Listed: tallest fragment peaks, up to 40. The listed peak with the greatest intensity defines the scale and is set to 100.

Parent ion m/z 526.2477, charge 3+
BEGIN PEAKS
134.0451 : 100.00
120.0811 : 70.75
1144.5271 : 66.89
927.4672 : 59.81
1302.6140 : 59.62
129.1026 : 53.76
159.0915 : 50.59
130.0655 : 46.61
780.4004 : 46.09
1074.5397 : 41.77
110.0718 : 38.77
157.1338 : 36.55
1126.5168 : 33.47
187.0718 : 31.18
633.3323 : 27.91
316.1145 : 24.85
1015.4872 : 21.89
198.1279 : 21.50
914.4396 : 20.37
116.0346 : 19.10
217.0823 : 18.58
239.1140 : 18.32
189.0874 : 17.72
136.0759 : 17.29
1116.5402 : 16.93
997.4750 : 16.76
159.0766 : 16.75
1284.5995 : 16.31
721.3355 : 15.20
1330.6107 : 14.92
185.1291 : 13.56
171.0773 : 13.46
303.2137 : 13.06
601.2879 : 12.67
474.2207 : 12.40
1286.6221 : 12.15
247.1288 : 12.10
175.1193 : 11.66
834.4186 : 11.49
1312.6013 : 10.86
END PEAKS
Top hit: TDKEGVFHTEWLD
Probability: 99%
Modified residues: none | Theoretical neutral mass: 1575.7205 Da | Backbone bonds with an ion: 7 of 12
Peak annotations:
* 110.0718 = immonium H
* 116.0346 = y1-H2O+
* 120.0811 = immonium F
* 134.0451 = y1+
* 159.0766 = internal EG-CO
* 159.0915 = immonium W
* 187.0718 = internal EG
* 189.0874 = a2+
* 217.0823 = b2+
* 239.1140 = internal HT
* 247.1288 = y2+
* 474.2207 = b4+
* 914.4396 = b8+
* 997.4750 = b9-H2O+
* 1015.4872 = b9+
* 1116.5402 = a10+
* 1126.5168 = b10-H2O+
* 1144.5271 = b10+
* 1302.6140 = a11+
* 1312.6013 = b11-H2O+
* 1330.6107 = b11+

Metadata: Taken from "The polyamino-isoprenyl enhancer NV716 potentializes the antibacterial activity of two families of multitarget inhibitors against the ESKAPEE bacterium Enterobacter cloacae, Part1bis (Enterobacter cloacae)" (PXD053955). The sample was obtained from Enterobacter cloacae. Experimental condition: strain: ATCC 23355; material: cell lysate; extract: streptavidin enrichment of click-labelled proteins. Digestion protease: trypsin. The data come from Q Exactive Plus. Fragments with a clear isotope pattern were recalculated as singly charged ions.